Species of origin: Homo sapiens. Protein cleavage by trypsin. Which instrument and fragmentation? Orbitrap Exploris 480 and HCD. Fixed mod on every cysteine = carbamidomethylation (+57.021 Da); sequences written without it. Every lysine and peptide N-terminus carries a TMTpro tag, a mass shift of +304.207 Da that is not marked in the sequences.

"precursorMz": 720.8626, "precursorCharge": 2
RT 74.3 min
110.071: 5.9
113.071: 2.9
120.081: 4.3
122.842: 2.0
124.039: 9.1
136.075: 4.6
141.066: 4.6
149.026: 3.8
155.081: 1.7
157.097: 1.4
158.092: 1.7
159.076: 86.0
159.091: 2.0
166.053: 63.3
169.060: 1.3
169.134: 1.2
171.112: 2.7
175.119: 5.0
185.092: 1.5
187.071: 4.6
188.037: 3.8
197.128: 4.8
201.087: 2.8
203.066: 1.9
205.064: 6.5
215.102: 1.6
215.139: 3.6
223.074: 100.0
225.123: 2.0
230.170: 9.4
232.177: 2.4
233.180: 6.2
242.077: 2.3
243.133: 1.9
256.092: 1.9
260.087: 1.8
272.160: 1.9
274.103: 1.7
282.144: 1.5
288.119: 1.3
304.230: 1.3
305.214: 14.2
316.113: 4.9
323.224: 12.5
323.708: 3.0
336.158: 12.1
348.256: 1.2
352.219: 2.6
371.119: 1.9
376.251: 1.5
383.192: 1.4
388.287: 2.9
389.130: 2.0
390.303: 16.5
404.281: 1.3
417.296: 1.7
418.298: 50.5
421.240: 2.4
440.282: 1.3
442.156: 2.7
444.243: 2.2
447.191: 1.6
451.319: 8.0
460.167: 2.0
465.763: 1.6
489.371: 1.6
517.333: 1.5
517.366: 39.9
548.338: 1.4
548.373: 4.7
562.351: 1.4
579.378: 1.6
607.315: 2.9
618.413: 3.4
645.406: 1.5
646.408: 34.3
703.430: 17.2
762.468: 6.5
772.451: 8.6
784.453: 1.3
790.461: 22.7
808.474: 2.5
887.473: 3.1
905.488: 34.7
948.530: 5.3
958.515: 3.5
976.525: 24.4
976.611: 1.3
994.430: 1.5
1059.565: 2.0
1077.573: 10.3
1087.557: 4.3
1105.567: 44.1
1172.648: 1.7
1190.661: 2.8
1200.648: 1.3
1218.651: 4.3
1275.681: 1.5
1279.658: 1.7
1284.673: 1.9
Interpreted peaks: {"159.08": "y2-CH4SO+", "166.05": "y1+", "169.06": "internal-EG-H2O", "171.11": "internal-IG", "187.07": "internal-EG", "201.09": "internal-AE", "203.07": "internal-SD", "205.06": "y2-H2O+", "215.14": "internal-EI-CO", "223.07": "y2+", "225.12": "internal-EI-H2O", "242.08": "internal-GSD-H2O", "243.13": "internal-EI", "256.09": "internal-EGS-H2O", "260.09": "internal-GSD", "272.16": "y3-CH4SO+", "274.10": "internal-EGS", "305.21": "tag ion", "316.11": "internal-DAE", "336.16": "y3+", "389.13": "internal-EGSD", "390.30": "a1+", "418.30": "b1+", "447.19": "y4-H2O+", "489.37": "a2+", "517.37": "b2+", "618.41": "a3+", "646.41": "b3+", "703.43": "b4+", "762.47": "a5+", "772.45": "b5-H2O+", "790.46": "b5+", "887.47": "b6-H2O+", "905.49": "b6+", "948.53": "a7+", "958.52": "b7-H2O+", "976.53": "b7+", "1077.57": "a8+", "1087.56": "b8-H2O+", "1105.57": "b8+", "1190.66": "a9+", "1200.65": "b9-H2O+", "1218.65": "b9+", "1275.68": "b10+"}
Candidate peptides:
1. IVEGSDAEIGM(ox) (99%)
Elemental formula: C54[13C]7H102N12[15N]2O23S | Theoretical neutral mass: 1439.7139 Da | Mass error: -2.2 ppm | Matched intensity: 80% | Bond coverage: 10 of 10 | From protein: Prothrombin (F2, P00734) | Species: Homo sapiens | Precursor neutral mass: 1439.711 Da | Specificity: one end was not made by the enzyme | Residues whose order the peaks leave open: none